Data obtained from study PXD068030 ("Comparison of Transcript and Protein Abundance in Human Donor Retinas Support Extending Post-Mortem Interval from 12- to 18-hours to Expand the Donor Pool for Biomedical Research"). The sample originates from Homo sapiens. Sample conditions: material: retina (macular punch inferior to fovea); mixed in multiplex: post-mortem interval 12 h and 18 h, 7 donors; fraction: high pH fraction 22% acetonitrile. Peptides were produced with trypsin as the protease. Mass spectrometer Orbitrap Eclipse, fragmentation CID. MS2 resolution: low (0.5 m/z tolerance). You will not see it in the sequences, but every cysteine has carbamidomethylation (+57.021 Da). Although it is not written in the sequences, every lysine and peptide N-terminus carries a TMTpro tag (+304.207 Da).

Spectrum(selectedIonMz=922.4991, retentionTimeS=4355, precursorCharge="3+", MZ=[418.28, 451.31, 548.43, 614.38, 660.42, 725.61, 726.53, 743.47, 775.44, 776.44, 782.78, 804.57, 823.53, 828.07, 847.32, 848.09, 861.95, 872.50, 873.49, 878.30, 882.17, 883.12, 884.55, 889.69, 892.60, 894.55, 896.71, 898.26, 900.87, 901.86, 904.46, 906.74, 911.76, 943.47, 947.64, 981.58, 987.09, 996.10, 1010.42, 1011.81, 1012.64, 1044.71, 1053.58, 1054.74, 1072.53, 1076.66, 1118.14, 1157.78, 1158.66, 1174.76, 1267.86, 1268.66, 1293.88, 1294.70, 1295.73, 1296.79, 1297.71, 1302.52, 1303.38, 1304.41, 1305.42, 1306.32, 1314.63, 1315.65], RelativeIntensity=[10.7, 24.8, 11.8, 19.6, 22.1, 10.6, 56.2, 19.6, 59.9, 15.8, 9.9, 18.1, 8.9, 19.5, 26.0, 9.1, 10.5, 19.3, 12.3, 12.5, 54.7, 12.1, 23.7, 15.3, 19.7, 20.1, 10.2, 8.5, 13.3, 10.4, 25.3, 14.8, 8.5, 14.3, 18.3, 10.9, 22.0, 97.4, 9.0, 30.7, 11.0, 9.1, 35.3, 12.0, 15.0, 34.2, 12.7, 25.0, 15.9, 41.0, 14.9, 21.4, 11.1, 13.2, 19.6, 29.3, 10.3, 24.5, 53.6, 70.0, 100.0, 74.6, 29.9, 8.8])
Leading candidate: ILEN[Deamidated]EKDLEEAEEYK (0.99)
Modifications: deamidation on N4
Formula: C104[13C]21H200N20[15N]6O42
Theoretical neutral mass: 2764.4840 Da
Error: -3.1 ppm
Bonds covered: 12 of 14
Protein match: Tubulin-specific chaperone A (TBCA, O75347)
Position in protein: 81-95
Organism: Homo sapiens
Measured neutral mass: 2764.475 Da
Fragment assignments: b(1) (418.28), y(1) (451.31), y(2) (614.38), b(3) (660.42), b(7)^2+ (726.53), y(3) (743.47), b(4) (775.44), b(4) M+1 (776.44), y(4) (872.50), y(4) M+1 (873.49), b(5) (904.46), y(5) (943.47), b(11)^2+ (947.64), y(11)^2+ (996.10), b(12)^2+ (1011.81), y(12)^2+ (1053.58), y(6) (1072.53), b(13)^2+ (1076.66), y(13)^2+ (1118.14), y(14)^2+ (1174.76), y(8) (1314.63), y(8) M+1 (1315.65)